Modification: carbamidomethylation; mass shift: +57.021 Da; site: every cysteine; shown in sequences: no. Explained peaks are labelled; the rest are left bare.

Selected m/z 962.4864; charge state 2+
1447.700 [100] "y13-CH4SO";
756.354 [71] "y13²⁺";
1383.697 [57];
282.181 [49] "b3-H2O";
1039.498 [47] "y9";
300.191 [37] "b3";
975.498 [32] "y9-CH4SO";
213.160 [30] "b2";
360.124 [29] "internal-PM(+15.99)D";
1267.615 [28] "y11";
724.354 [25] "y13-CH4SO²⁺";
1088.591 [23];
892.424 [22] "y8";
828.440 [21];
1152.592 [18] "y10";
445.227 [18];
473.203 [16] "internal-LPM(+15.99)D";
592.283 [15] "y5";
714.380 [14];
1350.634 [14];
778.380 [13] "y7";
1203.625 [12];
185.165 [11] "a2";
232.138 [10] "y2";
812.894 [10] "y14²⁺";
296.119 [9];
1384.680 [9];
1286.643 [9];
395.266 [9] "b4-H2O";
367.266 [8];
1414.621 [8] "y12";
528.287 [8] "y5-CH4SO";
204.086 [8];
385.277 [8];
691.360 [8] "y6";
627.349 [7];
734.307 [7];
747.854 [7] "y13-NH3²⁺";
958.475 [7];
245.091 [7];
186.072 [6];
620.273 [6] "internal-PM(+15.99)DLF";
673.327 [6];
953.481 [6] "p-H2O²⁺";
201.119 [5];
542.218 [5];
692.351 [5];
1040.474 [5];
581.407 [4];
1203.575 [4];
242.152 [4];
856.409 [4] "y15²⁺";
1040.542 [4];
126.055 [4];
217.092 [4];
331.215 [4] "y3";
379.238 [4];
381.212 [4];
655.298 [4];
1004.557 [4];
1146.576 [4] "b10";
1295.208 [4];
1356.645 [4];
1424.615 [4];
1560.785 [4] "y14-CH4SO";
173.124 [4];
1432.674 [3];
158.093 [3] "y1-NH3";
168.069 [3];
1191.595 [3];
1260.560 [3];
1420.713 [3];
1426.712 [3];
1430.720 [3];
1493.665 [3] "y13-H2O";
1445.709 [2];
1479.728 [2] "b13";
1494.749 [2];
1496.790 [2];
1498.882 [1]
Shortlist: {"VLSLPM(+15.99)DLFNSVM(+15.99)NVGR": "almost certain"}
Modified residues: oxidation on M6 and oxidation on M13
Precursor mass error: -0.6 ppm
Cleavages seen: 14 of 16
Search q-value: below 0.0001
Source protein: Rhophilin associated tail protein 1 (ROPN1, I3LT05)
Taxon: Sus scrofa

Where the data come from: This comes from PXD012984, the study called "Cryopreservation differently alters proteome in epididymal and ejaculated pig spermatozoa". The sample is from Sus scrofa domesticus. Sample conditions: material: spermatozoa. Protein digestion was performed with trypsin. Measurements were performed with TripleTOF 5600 as the instrument.